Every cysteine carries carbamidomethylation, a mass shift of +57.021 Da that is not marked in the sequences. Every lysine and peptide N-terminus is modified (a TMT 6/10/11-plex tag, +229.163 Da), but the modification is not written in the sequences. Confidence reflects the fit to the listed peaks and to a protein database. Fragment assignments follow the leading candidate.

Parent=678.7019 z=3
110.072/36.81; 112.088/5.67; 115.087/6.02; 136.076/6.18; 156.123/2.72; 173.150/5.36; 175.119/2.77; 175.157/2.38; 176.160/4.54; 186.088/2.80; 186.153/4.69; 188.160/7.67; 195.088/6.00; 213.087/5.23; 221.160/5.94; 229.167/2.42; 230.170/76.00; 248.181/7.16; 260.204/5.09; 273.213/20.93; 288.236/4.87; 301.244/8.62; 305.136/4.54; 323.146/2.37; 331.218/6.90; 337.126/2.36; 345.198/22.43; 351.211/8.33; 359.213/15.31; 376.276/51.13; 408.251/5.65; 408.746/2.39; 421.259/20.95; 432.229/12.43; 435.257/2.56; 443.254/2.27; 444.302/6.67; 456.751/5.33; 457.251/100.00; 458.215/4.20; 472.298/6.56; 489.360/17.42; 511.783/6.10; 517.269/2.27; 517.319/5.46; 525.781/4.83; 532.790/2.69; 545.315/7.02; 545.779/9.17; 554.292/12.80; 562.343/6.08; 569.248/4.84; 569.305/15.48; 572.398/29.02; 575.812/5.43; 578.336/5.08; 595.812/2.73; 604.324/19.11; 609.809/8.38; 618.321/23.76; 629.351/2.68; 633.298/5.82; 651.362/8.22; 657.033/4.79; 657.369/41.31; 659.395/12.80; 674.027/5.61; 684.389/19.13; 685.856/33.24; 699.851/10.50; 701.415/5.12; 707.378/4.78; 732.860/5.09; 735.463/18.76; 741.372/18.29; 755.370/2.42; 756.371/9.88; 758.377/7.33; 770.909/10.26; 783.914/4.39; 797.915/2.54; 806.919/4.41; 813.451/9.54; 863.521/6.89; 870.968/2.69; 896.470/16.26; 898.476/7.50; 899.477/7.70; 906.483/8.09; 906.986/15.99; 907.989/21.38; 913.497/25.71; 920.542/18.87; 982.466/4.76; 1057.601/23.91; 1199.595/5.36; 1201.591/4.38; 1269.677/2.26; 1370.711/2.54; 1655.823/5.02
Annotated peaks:
- y1 +K, 376.276
- y2 +I, 489.360
- b1 +D, 345.198
- b2 +S, 432.229
- b3 +L, 545.315
- b4 +R, 701.415
- b4 2+, 351.211
- b6 +PD, 913.497
- b6 2+, 457.251
- b7 2+ +H, 525.781
- b8 2+ +G, 554.292
- b9 2+ +Q, 618.321
- b10 2+ +Y, 699.851
- y3-CH4SO, 572.398
- y4-CH4SO, 735.463
- y5-CH4SO, 863.521
- y6-CH4SO, 920.542
- y7-CH4SO, 1057.601
- y9-CH4SO, 1269.677
- b4-NH3, 684.389
- b6-NH3, 896.470
- b7-NH3 2+, 517.269
- b8-NH3 2+, 545.779
- b9-NH3 2+, 609.809
- a3, 517.319
- p-CH4SO 3+, 657.369
- internal HGQ, 323.146
- Imm-H, 110.072
- Imm-R-NH3, 112.088
- Imm-Y, 136.076
- cleaved tag, 230.170
Sequence: DSLRPDHGQYM[Oxidation]IK
Est. probability: 99%
Molecular formula: C83[13C]8H146N22[15N]2O26S | Precursor mass error: +3.4 ppm | Explained intensity: 56% | Cleavages seen: 11 of 12 | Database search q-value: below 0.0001 | Source protein: Titin (Ttn, A2ASS6) | Protein positions: 16559-16571 | Residues whose order the peaks leave open: P5-D6

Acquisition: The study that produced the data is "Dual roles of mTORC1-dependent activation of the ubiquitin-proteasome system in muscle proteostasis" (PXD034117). This sample is of Mus musculus origin. The sample: material: skeletal muscle. Enzyme: trypsin. The experiment used Q Exactive HF as its mass spectrometer.